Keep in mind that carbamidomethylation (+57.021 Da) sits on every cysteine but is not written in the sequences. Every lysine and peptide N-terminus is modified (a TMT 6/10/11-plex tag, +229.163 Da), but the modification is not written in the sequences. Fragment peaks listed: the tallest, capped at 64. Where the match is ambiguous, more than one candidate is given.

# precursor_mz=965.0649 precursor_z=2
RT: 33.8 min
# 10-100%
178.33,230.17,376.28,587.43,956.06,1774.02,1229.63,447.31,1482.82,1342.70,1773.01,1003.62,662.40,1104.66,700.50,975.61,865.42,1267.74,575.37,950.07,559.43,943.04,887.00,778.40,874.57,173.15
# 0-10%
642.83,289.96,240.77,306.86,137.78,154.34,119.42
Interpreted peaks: 230.17: intact tag; 376.28: y1; 447.31: y2; 559.43: a1; 575.37: y3; 587.43: b1; 662.40: y4; 700.50: b2; 874.57: b4; 956.06: precursor-18^2; 1003.62: b5; 1104.66: b6; 1229.63: y9; 1267.74: b7; 1342.70: y10; 1482.82: b9
Top candidate: KLSSETYSQAK
Confidence in the match: 99%
Not ruled out: none
Theoretical neutral mass: 1928.1187 Da
Intensity explained: 58%
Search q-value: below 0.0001
Protein match: RNA cytosine C(5)-methyltransferase NSUN2 (NSUN2, Q08J23)
Species: Homo sapiens
Observed mass: 1928.115 Da
Order not shown by the fragments: none

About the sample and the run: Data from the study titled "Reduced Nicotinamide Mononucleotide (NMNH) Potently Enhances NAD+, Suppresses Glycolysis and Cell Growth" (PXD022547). The sample was prepared from Homo sapiens. The peptides come from proteins digested with trypsin. Setup: Orbitrap Fusion Lumos, HCD.